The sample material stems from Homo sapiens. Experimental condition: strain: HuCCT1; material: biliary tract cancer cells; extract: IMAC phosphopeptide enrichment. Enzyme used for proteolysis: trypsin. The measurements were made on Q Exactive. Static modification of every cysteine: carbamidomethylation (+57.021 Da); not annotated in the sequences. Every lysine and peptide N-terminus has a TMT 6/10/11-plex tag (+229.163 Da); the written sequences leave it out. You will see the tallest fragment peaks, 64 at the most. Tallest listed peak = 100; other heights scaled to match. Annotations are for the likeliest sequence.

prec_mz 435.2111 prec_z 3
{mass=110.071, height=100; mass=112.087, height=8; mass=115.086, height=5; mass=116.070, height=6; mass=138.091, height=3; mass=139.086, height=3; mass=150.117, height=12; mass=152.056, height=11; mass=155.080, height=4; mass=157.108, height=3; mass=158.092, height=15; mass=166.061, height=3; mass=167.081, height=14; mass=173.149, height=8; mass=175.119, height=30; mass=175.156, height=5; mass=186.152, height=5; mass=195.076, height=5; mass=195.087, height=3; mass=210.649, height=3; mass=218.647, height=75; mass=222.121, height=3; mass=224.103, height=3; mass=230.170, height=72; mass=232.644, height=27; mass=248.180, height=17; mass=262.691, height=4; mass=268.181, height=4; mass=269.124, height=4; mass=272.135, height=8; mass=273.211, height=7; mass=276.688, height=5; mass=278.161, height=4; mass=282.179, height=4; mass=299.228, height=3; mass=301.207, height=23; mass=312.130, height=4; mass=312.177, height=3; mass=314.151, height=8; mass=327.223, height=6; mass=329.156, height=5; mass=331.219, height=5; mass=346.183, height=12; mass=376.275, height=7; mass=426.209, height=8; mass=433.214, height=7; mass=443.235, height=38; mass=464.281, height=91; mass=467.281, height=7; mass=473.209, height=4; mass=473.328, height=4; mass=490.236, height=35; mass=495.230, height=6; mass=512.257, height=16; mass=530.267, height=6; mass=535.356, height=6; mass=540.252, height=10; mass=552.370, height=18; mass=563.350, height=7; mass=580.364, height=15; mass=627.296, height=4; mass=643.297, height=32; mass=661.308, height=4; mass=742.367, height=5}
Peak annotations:
175.119  y1
346.183  y3
443.235  y4
222.121  y4²⁺
327.223  b1
464.281  b2
232.644  b2²⁺
563.350  b3
282.179  b3²⁺
157.108  y1-H2O
158.092  y1-NH3
272.135  y2-NH3
329.156  y3-NH3
426.209  y4-NH3
512.257  y5-H3PO4
643.297  y6-H3PO4
742.367  y7-H3PO4
299.228  a1
535.356  a3
155.080  internal PG
269.124  internal PGN
110.071  immonium H
112.087  immonium R-NH3
230.170  cleaved tag
Best hit: PHVMS[Phospho]PGNR (secure, 99%)
PTMs: phosphorylation on S5; Molecular formula: C49[13C]4H88N16[15N]O17PS; Calculated monoisotopic mass: 1302.6107 Da; Share of listed intensity explained: 58%; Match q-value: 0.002; Organism: Homo sapiens